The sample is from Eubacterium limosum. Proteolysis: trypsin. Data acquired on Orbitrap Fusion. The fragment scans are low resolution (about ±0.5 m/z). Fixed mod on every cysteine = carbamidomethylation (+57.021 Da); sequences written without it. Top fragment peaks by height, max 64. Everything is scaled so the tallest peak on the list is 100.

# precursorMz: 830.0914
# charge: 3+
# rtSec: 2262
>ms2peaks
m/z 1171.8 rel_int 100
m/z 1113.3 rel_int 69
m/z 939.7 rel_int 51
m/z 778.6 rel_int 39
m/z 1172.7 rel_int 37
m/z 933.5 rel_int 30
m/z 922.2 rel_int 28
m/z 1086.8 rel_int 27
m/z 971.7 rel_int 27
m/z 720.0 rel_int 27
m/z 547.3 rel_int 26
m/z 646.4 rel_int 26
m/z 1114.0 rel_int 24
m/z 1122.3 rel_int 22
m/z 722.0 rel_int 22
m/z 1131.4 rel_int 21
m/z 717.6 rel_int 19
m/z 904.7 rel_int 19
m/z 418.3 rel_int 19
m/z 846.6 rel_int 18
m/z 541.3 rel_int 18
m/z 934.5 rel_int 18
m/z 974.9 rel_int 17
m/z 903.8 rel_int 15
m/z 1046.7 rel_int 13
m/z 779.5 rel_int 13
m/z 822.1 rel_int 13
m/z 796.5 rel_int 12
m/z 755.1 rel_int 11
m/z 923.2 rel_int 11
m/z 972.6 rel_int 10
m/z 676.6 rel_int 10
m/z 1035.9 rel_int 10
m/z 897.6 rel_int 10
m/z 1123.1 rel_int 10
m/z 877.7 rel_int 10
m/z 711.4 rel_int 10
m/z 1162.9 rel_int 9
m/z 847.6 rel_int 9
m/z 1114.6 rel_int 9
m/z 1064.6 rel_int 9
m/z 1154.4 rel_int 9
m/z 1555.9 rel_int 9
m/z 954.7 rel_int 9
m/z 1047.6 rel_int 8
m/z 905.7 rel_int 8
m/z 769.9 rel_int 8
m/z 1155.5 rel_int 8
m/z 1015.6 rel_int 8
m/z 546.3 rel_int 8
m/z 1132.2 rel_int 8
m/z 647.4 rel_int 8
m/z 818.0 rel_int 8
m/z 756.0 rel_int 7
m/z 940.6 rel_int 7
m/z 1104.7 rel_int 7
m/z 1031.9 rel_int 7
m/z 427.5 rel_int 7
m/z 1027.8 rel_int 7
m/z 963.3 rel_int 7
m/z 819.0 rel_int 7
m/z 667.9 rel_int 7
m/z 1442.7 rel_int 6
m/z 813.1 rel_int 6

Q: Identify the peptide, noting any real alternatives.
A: ILAENPGTTGSLGCAISEAVETAVK (high)

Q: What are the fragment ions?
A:
  1171.8 b24++
  1113.3 b23-H2O++
  778.6 b16++
  933.5 y9
  922.2 b19++
  1086.8 b22++
  971.7 b20++
  547.3 y5
  646.4 y6
  1122.3 b23++
  722.0 b15++
  717.6 y7
  418.3 y4
  846.6 y8
  541.3 b5
  934.5 y9 M+1
  974.9 y20++
  1046.7 y10
  822.1 b17++
  796.5 b8 or y16++
  1035.9 b21++
  897.6 b9
  877.7 b18-H2O++
  847.6 y8 M+1
  1555.9 b16
  954.7 b10
  1047.6 y10 M+1
  647.4 y6 M+1
  427.5 b4
  667.9 y13++
  1442.7 b15
  813.1 b17-H2O++

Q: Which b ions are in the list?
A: b4, b5, b9, b10, b15, b16, b17, b19, b20, b21, b22, b23 and b24.

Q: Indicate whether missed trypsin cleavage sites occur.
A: None.

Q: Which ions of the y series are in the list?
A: y4, y5, y6, y7, y8, y9, y10, y13 and y20.